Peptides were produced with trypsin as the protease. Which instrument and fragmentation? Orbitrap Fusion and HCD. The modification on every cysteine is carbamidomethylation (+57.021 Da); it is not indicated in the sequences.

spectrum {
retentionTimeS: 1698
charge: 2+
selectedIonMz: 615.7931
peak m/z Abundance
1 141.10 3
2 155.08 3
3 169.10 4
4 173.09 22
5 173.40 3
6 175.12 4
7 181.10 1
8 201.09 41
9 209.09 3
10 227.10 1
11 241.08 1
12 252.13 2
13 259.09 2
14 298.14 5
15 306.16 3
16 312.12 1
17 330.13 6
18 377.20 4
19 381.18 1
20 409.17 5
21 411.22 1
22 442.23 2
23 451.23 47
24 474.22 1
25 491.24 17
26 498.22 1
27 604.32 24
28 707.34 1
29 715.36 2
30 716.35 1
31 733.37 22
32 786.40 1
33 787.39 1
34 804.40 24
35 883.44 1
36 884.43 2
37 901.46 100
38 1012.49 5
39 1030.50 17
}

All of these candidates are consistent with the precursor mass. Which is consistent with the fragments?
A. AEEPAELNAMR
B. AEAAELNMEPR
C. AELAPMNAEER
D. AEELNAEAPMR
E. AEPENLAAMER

AEEPAELNAMR, listed as A.

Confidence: 99%
Labelled peaks: PA-CO internal 141.10, PA internal 169.10, a2 173.09, y1 175.12, b2 201.09, EP-H2O internal 209.09, EP internal 227.10, EE-H2O internal 241.08, EE internal 259.09, EPA internal 298.14, y2 306.16, b3-H2O 312.12, b3 330.13, y3 377.20, b4-H2O 409.17, PAEL internal 411.22, y8-H2O^2 442.23, y8^2 451.23, y4-NH3 474.22, y4 491.24, b5 498.22, y5 604.32, y6-H2O 715.36, y6-NH3 716.35, y6 733.37, y7-H2O 786.40, y7 804.40, y8-H2O 883.44, y8-NH3 884.43, y8 901.46, y9-H2O 1012.49, y9 1030.50